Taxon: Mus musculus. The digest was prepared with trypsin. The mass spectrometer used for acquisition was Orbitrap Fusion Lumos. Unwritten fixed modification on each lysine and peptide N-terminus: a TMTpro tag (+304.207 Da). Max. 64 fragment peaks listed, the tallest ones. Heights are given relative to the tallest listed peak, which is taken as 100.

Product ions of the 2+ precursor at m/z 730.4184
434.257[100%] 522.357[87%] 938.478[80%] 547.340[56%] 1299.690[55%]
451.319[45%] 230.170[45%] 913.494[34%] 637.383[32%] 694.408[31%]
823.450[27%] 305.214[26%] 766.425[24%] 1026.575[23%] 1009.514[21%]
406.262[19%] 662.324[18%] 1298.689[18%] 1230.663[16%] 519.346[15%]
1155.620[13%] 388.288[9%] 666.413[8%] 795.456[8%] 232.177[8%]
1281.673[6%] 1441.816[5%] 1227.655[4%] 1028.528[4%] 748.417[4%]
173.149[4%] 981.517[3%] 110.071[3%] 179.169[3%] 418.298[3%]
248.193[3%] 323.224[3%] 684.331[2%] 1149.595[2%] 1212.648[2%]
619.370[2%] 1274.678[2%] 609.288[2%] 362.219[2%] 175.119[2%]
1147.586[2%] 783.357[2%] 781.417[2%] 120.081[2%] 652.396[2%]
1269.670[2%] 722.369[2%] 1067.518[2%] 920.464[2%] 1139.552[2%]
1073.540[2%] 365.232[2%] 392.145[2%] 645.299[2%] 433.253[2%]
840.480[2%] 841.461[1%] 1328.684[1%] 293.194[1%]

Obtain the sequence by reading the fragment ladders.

Given a precursor m/z of 730.4184 and a charge of 2+, the neutral mass equals 1458.822 Da.

Series: y; read from: C-terminus; start: water plus a proton (19.018):
y1 451.319: +432.301 = K(+304.21)
y2 522.357: +71.038 = A
y3 637.383: +115.026 = D
y4 766.425: +129.042 = E
y5 913.494: +147.069 = F
y6 1026.575: +113.081 = L/I
Delta (MH+ - last y): 433.25 = E with the terminal +304.21

b ions, from the N-terminus, starting at a proton (1.007):
b1 434.257: +433.250 = E with the terminal +304.21
b2 547.340: +113.083 = L/I
b3 694.408: +147.068 = F
b4 823.450: +129.042 = E
b5 938.478: +115.028 = D
b6 1009.514: +71.036 = A
Interval from the last b ion to the full peptide (MH+ less H2O): 432.30 = K(+304.21)

Assigned peptide EIFEDAK, theoretical mass 1458.822 Da. Telling L from I takes more than these masses.

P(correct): 0.99
Identified fragments: {"120.081": "Imm-F", "305.214": "tag ion", "392.145": "internal FED", "406.262": "a_1", "434.257": "b_1", "451.319": "y_1", "519.346": "a_2", "522.357": "y_2", "547.340": "b_2", "619.370": "y_3-H2O", "637.383": "y_3", "666.413": "a_3", "694.408": "b_3", "748.417": "y_4-H2O", "766.425": "y_4", "795.456": "a_4", "823.450": "b_4", "913.494": "y_5", "920.464": "b_5-H2O", "938.478": "b_5", "981.517": "a_6", "1009.514": "b_6", "1026.575": "y_6"}